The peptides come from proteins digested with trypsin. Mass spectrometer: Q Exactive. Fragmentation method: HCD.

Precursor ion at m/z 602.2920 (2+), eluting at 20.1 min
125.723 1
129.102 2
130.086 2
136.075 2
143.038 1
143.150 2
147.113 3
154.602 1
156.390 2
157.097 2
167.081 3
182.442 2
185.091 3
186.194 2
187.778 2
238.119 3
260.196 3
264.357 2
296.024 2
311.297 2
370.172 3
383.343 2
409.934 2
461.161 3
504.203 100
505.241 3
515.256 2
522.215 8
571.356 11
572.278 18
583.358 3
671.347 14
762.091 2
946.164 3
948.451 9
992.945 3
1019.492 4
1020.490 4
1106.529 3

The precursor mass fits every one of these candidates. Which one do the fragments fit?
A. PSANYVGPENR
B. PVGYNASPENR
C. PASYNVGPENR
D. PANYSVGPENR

A, which is PSANYVGPENR.

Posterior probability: 99%
Assigned peaks: 136.075 immonium Y, 157.097 a2, 167.081 b2-H2O, 185.091 b2, 238.119 b3-H2O, 370.172 b4, 515.256 y4, 572.278 y5, 671.347 y6, 948.451 y8, 1019.492 y9, 1020.490 y9+i, 1106.529 y10